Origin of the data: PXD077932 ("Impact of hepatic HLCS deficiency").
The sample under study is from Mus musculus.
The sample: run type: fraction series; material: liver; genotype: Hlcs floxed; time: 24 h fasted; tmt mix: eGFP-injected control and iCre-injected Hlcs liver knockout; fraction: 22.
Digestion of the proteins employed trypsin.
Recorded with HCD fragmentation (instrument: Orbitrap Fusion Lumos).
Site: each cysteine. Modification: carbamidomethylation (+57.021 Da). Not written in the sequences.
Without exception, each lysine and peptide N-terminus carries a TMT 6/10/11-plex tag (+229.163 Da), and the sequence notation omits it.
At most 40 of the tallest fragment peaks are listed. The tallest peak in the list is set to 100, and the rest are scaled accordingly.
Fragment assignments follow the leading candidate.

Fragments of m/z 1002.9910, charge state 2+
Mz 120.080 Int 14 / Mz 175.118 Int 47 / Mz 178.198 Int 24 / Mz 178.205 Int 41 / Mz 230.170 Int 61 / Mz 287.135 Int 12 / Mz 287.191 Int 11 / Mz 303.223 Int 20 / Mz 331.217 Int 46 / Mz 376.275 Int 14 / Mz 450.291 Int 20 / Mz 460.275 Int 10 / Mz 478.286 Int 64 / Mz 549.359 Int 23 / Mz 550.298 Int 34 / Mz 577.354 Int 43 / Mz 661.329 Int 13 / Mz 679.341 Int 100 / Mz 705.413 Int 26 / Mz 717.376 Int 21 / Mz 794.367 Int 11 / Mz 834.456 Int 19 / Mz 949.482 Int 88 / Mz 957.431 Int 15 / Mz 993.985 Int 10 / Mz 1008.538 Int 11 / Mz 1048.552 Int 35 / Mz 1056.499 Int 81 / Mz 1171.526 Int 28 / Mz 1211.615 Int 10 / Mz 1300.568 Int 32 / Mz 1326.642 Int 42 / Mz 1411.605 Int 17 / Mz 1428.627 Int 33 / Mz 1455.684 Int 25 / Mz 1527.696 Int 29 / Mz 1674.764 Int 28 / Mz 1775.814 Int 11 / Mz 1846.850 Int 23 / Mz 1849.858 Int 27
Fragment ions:
ion	m/z
y(1)+ +R	175.118
y(4)+ +FVE	550.298
y(5)+ +E	679.341
y(6)+ +D	794.367
y(7)+ +Y	957.431
y(8)+ +V	1056.499
y(9)+ +N(+0.98)	1171.526
y(10)+ +E	1300.568
y(11)+ +Q	1428.627
y(12)+ +V	1527.696
y(13)+ +F	1674.764
b(1)+ +T	331.217
b(2)+ +F	478.286
b(3)+ +V	577.354
b(4)+ +Q	705.413
b(5)+ +E	834.456
b(6)+ +N(+0.98)	949.482
b(7)+ +V	1048.552
b(8)+ +Y	1211.615
b(9)+ +D	1326.642
b(10)+ +E	1455.684
y(2)-NH3+	287.135
y(5)-H2O+	661.329
y(11)-NH3+	1411.605
b(2)-H2O+	460.275
a(1)+	303.223
a(2)+	450.291
a(3)+	549.359
p-H2O++	993.985
imm(F)	120.080
tag ion	230.170
Suggested sequence: TFVQEN(+0.98)VYDEFVER
Confidence: very strong
PTMs: deamidation on N6; Monoisotopic mass: 2003.9679 Da; Explained intensity: 85%; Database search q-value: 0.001; Source protein: Aldehyde dehydrogenase, mitochondrial (Aldh2, P47738); Residues: 327-340; Measured neutral mass: 2003.967 Da